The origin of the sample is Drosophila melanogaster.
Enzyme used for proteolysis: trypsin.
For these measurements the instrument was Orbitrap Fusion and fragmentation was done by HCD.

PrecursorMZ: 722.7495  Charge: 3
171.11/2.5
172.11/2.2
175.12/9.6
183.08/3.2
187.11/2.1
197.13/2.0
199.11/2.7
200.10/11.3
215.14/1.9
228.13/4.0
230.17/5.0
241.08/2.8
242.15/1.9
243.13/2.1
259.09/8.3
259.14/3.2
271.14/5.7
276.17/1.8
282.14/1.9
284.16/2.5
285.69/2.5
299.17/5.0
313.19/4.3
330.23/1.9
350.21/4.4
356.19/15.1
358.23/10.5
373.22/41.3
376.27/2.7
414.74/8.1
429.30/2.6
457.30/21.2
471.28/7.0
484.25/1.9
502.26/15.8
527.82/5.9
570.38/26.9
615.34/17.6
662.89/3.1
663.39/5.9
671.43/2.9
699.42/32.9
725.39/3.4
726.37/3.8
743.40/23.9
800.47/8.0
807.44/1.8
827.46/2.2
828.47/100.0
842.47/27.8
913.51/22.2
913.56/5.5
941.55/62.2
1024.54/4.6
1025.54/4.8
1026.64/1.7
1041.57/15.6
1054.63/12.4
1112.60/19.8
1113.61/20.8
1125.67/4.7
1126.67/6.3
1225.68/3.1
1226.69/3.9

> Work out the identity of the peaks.
175.12  y1 +R
276.17  y2 +T
373.22  y3 +P
502.26  y4 +E
615.34  y5 +L
743.40  y6 +Q
842.47  y7 +V
913.51  y8 +A
1041.57  y9 +Q
1112.60  y10 +A
1225.68  y11 +I
358.23  b1 +[+229.1629]-Q
457.30  b2 +V
570.38  b3 +I
699.42  b4 +E
828.47  b5 +E
941.55  b6 +L
1054.63  b7 +I
1125.67  b8 +A
259.14  y2-NH3
356.19  y3-NH3
484.25  y4-H2O
299.17  y5-H2O(2+)
725.39  y6-H2O
726.37  y6-NH3
1024.54  y9-NH3
330.23  a1
429.30  a2
671.43  a4
800.47  a5
913.56  a6
1026.64  a7
171.11  internal AV
172.11  internal AQ-CO
199.11  internal PT
200.10  internal AQ
215.14  internal IE-CO
228.13  internal VQ
241.08  internal EE-H2O
242.15  internal QL
243.13  internal IE
259.09  internal EE
271.14  internal AQA
313.19  internal IAQ
230.17  whole tag
1025.54  y9-NH3+i
1113.61  y10+i
1126.67  b8+i
1226.69  y11+i

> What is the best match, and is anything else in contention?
{"[+229.1629]-QVIEELIAQAVQLEPTR": "confident, 99%"}

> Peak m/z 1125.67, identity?
The m/z 1125.67 peak is b8, meaning the first 8 residues (QVIEELIA), charge 1+.

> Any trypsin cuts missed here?
No site was missed.